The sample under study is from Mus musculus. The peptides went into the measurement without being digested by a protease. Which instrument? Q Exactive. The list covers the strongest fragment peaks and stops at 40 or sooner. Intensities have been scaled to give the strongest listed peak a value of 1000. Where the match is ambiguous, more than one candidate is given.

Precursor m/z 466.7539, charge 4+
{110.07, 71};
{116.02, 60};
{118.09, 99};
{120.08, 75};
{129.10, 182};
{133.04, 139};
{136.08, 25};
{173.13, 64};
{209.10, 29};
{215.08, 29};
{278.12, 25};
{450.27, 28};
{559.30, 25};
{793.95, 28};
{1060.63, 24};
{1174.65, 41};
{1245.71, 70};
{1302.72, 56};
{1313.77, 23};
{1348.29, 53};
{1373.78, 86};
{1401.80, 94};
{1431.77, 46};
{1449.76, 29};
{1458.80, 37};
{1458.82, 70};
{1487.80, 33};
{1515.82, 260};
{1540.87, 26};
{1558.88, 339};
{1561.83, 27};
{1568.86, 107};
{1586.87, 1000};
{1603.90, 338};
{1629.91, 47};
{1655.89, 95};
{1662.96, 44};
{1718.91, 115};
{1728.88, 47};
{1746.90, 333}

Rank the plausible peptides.
FSRRAEEKIKGVGGAC[+57.0215]V
Confidence: 0.99

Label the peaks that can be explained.
1586.87 (b(15)); 1558.88 (a(15)); 1746.90 (b(16)); 1515.82 (b(14)); 133.04 (imm. C(cam)); 1718.91 (a(16)); 1568.86 (b(15)-H2O); 118.09 (y(1)); 1401.80 (b(12)); 120.08 (imm. F); 1458.82 (b(13)); 1245.71 (b(10)); 1302.72 (b(11)); 1629.91 (y(15)); 1728.88 (b(16)-H2O); 793.95 (b(15)++); 278.12 (y(2)); 559.30 (b(9)++)

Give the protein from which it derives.
Large ribosomal subunit protein uL15 (Rpl27a, P14115), residues 129 to 145.

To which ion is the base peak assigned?
The ion b(15) accounts for m/z 1586.87: the first 15 residues (FSRRAEEKIKGVGGA), charge 1+.